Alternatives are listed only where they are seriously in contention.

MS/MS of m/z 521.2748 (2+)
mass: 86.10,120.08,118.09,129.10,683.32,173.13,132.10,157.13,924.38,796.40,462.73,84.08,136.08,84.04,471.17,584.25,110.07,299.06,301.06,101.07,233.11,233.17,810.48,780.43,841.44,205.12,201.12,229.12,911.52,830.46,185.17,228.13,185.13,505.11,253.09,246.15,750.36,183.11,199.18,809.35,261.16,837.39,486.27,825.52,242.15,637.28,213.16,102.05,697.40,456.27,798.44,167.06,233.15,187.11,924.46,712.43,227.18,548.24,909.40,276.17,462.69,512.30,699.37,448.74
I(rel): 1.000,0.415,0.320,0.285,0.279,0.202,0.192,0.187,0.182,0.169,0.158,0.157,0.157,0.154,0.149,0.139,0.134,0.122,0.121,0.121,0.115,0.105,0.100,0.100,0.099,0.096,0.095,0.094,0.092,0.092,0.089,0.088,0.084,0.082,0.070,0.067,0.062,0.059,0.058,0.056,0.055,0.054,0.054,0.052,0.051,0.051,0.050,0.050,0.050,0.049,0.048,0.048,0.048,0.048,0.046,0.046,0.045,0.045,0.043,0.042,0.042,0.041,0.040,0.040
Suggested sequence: SMHDLVLQV (0.99)
PTMs: none
Elemental formula: C45H76N12O14S
Protein: Scavenger receptor class A member 3 (SCARA3, Q6AZY7)
Location: 296-304
Species: Homo sapiens
Observed mass: 1040.535 Da
Peak annotations:
m/z 118.09: y1
m/z 246.15: y2
m/z 471.17: b4
m/z 584.25: b5
m/z 683.32: b6
m/z 796.40: b7
m/z 924.46: b8
m/z 462.73: b8 2+
m/z 228.13: y2-H2O
m/z 229.12: y2-NH3
m/z 84.04: Imm-Q-NH3
m/z 86.10: Imm-L/I
m/z 101.07: Imm-Q
m/z 110.07: Imm-H

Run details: The sample was sourced from Homo sapiens. Recorded for this sample: run type: fraction series; strain: SK-N-MC expressing HLA-A*02:01; material: cells; health: Ewing sarcoma; treatment: interferon gamma; dose: 100 IU/mL; time: 24 h; extract: HLA class I peptides (bb7.2 immunoprecipitation); fraction: 4. No protease digestion was performed before the peptides were measured. Fragmentation by HCD; spectra measured on Orbitrap Fusion.